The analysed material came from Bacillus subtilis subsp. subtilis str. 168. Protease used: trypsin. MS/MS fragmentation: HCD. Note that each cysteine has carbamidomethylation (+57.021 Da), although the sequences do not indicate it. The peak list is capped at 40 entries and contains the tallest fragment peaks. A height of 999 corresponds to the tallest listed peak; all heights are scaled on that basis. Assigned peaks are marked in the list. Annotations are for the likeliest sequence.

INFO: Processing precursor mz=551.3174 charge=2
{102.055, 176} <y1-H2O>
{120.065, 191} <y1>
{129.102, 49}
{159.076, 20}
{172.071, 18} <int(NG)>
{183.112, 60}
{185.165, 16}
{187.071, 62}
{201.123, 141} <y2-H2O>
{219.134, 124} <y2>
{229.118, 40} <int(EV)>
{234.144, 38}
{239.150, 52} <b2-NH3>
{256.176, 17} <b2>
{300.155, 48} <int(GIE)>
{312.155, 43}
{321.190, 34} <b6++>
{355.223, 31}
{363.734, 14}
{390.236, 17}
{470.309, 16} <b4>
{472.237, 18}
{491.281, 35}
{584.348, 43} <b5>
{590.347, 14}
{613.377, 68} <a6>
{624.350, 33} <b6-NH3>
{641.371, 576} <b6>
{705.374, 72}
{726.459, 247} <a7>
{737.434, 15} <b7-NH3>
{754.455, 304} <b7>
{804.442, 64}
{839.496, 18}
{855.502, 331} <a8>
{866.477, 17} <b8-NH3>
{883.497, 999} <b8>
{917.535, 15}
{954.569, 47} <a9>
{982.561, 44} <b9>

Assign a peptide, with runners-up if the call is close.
{"VRLTNGIEVT": "99%"}

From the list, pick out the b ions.
b2, b4, b5, b6, b7, b8 and b9.

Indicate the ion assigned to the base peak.
It is b8 at m/z 883.497: the first 8 residues (VRLTNGIE), charge 1+.

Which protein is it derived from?
Small ribosomal subunit protein uS12 (rpsL, P21472), residues 68 to 77.